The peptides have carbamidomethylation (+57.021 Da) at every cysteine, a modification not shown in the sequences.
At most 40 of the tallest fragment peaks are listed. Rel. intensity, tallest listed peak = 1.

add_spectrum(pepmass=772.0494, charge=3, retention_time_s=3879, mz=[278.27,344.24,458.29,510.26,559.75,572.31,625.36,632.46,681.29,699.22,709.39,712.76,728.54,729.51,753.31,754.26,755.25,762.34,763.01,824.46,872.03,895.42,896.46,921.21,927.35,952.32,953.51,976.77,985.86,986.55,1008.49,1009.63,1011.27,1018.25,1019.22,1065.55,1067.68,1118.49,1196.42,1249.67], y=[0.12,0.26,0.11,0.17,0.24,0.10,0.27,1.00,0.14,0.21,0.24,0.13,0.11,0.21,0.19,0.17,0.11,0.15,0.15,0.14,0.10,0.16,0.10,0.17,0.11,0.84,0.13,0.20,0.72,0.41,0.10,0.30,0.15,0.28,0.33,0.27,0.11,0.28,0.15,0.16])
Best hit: MR(+6.02)PEQEELVMLGADHVEYR(+6.02) (prob. 99%)
Modified residues: a heavy SILAC label on R2 and a heavy SILAC label on R19; Calculated monoisotopic mass: 2313.1284 Da; Error: -0.9 ppm; Bond coverage: 12 of 18; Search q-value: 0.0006
Fragment matches: y2+ at 344.24, y4+ at 572.31, y5+ at 709.39, y6+ at 824.46, y7+ at 895.42, y8+ at 952.32, y9+ at 1065.55, y10+ at 1196.42, y17++ at 1011.27, y18+++ at 728.54, b8+ at 1019.22, b8++ at 510.26, b9+ at 1118.49, b9++ at 559.75, b10+ at 1249.67, b10++ at 625.36, b15++ at 872.03, b17++ at 985.86, b18++ at 1067.68, y7+ M+1 at 896.46, y8+ M+1 at 953.51

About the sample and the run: The biological source of the sample is Mus musculus. Experimental condition: strain: TtT/GF; material: cultured cells; silac mix: vehicle (light) and TGFβ (heavy); fraction: fraction 4. Enzyme: trypsin. What were the spectra measured on? LTQ Orbitrap. Fragment masses are of low resolution, good to about 0.5 m/z.